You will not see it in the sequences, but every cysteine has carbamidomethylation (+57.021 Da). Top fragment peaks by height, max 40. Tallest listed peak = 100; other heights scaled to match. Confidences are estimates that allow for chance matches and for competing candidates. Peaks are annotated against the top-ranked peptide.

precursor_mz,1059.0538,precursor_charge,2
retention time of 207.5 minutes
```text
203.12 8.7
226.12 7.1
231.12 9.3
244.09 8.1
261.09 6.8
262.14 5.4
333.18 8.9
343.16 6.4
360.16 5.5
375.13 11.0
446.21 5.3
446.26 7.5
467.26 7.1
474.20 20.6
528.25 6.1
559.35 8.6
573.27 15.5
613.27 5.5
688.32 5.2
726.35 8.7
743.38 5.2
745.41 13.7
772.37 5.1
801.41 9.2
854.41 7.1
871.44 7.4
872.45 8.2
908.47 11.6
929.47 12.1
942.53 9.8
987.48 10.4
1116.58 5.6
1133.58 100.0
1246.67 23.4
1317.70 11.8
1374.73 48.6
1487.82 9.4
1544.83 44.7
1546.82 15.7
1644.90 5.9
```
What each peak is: 262.14 y2, 333.18 y3, 446.26 y4, 559.35 y5, 745.41 y7, 908.47 y8, 1133.58 y10, 1246.67 y11, 1317.70 y12, 1374.73 y13, 1487.82 y14, 1544.83 y15, 231.12 b2, 360.16 b3, 474.20 b4, 573.27 b5, 743.38 b7, 871.44 b9, 613.27 b6-NH3, 726.35 b7-NH3, 854.41 b9-NH3, 203.12 a2, 446.21 a4, 226.12 internal PQ, 244.09 internal EN, 261.09 internal ME, 343.16 internal ENV, 375.13 internal MEN, 872.45 b9 isotope
Sequence: VMENVGLGALPQYGELLADK - very strong, 99%
Modifications: none
Elemental formula: C94H153N23O30S
Monoisotopic mass: 2116.0874 Da
Precursor error: +2.6 ppm
Bond coverage: 15 of 19
Species: Homo sapiens

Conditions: The biological source of the sample is Homo sapiens. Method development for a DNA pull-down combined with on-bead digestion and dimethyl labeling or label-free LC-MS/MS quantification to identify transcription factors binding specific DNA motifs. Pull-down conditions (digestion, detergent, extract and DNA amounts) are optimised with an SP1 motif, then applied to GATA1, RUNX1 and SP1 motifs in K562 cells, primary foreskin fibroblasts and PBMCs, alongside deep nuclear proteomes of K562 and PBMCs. The sample: material: peripheral blood mononuclear cell nuclear extract; treatment: none (nuclear proteome); extract: nuclear extract, FASP digest; method: label-free, SAX fractionation; fraction: SAX pH 3. Digestion: trypsin. Fragmentation was carried out by HCD.